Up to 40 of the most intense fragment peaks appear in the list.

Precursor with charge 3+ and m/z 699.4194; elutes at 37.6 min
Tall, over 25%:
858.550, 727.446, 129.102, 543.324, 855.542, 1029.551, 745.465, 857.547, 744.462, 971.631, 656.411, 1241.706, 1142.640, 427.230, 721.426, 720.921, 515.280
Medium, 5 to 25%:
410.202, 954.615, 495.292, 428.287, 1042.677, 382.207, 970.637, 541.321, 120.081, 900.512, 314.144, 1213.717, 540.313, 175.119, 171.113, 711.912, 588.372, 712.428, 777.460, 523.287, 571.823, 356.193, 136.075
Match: LFRPFPAAELVKALPATVR 90%
PTMs: none | Chemical formula: C100H162N26O23 | From protein: Pyruvate flavodoxin/ferredoxin oxidoreductase domain protein (Amuc_0799, B2UQ98) | Protein positions: 309-327 | Taxon: Akkermansia muciniphila | Observed mass: 2095.236 Da | Residues whose order the peaks leave open: L1-A8, P15-V18
What each peak is:
mz,ion
727.446,y7
543.324,y5
855.542,y8
1029.551,b9
656.411,y6
1241.706,b11
1142.640,b10
721.426,b13++ isotope
720.921,b13++
515.280,b9++
954.615,y9
120.081,imm F
900.512,b8
1213.717,a11
175.119,y1
711.912,b13-H2O++
777.460,b14++
571.823,b10++
Likely interfering peptide: LGANAILGVSLAVAK (2+, m/z 698.93): b2 171.113, b4 356.193, b5 427.230, b6 540.313, y6 588.372, y8 744.462, y9 857.547

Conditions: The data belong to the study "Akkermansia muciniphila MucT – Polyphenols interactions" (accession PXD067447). Material from Akkermansia muciniphila ATCC BAA-835 was analysed. Recorded for this sample: strain: MucT (ATCC BAA-835); material: cells; medium: basal medium; treatment: vehicle control; time: 21 h. Peptides were generated by digestion with trypsin. The fragmentation method was HCD, and the measurements were made on Orbitrap Exploris 480.